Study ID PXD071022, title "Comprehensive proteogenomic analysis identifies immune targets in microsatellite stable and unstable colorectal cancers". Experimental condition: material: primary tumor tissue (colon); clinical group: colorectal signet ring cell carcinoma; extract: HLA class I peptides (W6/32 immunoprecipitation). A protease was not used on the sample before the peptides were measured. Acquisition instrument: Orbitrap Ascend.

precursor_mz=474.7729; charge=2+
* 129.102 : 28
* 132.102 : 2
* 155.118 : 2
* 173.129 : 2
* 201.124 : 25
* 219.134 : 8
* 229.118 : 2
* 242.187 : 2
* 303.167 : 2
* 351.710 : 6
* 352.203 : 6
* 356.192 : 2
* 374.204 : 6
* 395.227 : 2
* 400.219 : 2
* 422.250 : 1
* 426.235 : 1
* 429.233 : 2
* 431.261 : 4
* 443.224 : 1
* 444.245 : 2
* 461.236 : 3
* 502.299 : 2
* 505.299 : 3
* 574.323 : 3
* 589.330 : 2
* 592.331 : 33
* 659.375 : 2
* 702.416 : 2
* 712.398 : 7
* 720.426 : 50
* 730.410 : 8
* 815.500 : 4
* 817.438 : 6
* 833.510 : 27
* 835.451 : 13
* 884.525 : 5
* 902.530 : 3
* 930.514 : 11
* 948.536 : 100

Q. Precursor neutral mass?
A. The m/z less the proton mass (1.00728), all multiplied by 2, is 947.531 Da.

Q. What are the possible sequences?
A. DLKSSKASL - 0.90 or LDKSSKALS - 0.05
More than one peptide fits the precursor and some of the fragments.

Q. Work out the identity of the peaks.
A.
- y1, 132.10
- a2, 201.12
- y2, 219.13
- b2, 229.12
- LK internal, 242.19
- KSS internal, 303.17
- y7-18^2, 351.71
- y7-17^2, 352.20
- SSKA internal, 374.20
- b8-18^2, 400.22
- b4-18, 426.24
- KSSK internal, 431.26
- b4, 444.25
- y5, 505.30
- y6-18, 574.32
- y6, 592.33
- b6, 659.38
- y7-18, 702.42
- b7-18, 712.40
- y7, 720.43
- b7, 730.41
- y8-18, 815.50
- b8, 817.44
- y8, 833.51
- p, 948.54

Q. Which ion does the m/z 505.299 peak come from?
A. m/z 505.299: y5, the last 5 residues (SKASL), charge 1+.

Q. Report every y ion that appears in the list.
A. y1, y2, y5, y6, y7 and y8.